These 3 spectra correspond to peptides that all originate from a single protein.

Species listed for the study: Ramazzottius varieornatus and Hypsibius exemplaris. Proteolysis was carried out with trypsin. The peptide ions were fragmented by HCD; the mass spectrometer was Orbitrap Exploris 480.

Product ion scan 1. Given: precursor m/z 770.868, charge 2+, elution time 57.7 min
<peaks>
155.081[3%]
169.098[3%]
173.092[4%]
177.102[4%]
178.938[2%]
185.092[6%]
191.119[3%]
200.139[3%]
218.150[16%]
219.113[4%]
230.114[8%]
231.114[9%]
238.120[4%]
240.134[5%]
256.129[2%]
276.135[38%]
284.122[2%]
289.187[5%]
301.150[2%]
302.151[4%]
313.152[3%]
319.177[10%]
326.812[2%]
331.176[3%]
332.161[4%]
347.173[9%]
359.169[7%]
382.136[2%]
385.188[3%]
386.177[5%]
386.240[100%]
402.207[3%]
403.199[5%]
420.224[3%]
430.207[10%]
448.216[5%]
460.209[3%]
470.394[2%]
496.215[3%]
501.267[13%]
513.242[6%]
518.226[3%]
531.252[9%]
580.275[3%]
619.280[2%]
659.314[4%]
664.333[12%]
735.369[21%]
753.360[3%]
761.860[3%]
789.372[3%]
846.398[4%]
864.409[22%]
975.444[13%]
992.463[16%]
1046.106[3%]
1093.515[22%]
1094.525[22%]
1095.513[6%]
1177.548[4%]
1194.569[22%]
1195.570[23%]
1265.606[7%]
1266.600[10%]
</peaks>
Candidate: AGFATTQEAYDPAAK, 0.99
Assigned peaks:
155.081  internal-AT-H2O
169.098  internal-PA
173.092  internal-AT
191.119  internal-FA-CO
200.139  y2-H2O
218.150  y2
219.113  internal-FA
230.114  internal-TQ
240.134  internal-PAA
276.135  b3
284.122  internal-DPA
289.187  y3
319.177  a4
347.173  b4
386.240  y4
420.224  a5
430.207  b5-H2O
448.216  b5
501.267  y5
531.252  b6-H2O
659.314  b7-H2O
664.333  y6
735.369  y7
761.860  precursor-H2O²⁺
846.398  y8-H2O
864.409  y8
975.444  y9-NH3
992.463  y9
1093.515  y10
1094.525  y10 M+1
1177.548  y11-NH3
1194.569  y11
1195.570  y11 M+1
1265.606  y12
1266.600  y12 M+1

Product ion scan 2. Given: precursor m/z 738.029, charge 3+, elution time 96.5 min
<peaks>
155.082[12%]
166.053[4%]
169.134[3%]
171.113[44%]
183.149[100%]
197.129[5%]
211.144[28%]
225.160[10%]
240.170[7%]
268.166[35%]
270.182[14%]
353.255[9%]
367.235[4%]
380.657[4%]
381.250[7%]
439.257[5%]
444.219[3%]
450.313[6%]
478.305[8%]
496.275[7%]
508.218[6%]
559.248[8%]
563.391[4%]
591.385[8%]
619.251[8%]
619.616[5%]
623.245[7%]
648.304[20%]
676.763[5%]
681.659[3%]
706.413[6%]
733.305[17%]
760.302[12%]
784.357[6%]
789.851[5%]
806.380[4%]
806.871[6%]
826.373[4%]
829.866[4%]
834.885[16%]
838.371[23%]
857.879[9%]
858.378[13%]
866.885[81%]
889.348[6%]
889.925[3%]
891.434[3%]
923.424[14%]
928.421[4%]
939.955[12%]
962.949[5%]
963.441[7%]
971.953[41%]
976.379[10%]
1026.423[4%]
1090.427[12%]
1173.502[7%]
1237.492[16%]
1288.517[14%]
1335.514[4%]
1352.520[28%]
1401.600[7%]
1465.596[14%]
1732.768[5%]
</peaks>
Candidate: GIVPIGPIIDFNSEHDRGEM(ox), 0.99
Assigned peaks:
155.082  internal-GP
166.053  y1
169.134  internal-VP-CO
171.113  b2
183.149  internal-PI-CO
197.129  internal-VP
211.144  internal-PI
268.166  internal-PIG
270.182  b3
367.235  b4
380.657  y6²⁺
381.250  internal-IGPI
439.257  internal-PIID
444.219  y4-CH4SO
478.305  internal-PIGPI
508.218  y4
559.248  y5-CH4SO
591.385  internal-PIGPII
619.251  y10²⁺
623.245  y5
648.304  y17³⁺
676.763  y11²⁺
733.305  y12²⁺
760.302  y6
789.851  y13²⁺
806.380  y14-CH4SO²⁺
829.866  y14-NH3²⁺
834.885  y15-CH4SO²⁺
838.371  y14²⁺
857.879  y15-H2O²⁺
858.378  y15-NH3²⁺
866.885  y15²⁺
889.348  y7
923.424  y16²⁺
939.955  y17-CH4SO²⁺
962.949  y17-H2O²⁺
963.441  y17-NH3²⁺
971.953  y17²⁺
976.379  y8
1026.423  y9-CH4SO
1090.427  y9
1237.492  y10
1288.517  y11-CH4SO
1352.520  y11
1401.600  y12-CH4SO
1465.596  y12
1732.768  y15

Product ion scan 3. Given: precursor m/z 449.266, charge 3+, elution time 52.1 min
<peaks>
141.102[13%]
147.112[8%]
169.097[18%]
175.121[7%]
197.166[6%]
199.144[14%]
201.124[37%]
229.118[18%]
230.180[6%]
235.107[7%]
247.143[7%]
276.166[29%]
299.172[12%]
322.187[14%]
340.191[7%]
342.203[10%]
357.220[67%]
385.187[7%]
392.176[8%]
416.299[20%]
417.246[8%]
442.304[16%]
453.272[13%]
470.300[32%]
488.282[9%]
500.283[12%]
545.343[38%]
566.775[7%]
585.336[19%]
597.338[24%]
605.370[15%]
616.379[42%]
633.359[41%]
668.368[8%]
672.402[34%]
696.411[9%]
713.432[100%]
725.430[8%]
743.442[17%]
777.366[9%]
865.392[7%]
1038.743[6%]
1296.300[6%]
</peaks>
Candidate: KLDLYPAELRK, 0.99
Assigned peaks:
141.102  internal-PA-CO
147.112  y1
169.097  internal-PA
201.124  internal-LD-CO
229.118  internal-LD
340.191  b3-NH3
342.203  internal-LDL
357.220  b3
416.299  y3
442.304  a4
453.272  b4-NH3
470.300  b4
545.343  y4
605.370  a5
616.379  y5
633.359  b5
696.411  y6-NH3
713.432  y6

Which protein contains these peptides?
GST N-terminal domain-containing protein (RvY_07194, A0A1D1V3V9, Ramazzottius varieornatus).

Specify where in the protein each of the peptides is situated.
KLDLYPAELRK (198-208), AGFATTQEAYDPAAK (228-242), GIVPIGPIIDFNSEHDRGEM (338-357).

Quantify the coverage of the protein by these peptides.
Coverage = 46/357 residues = 13%.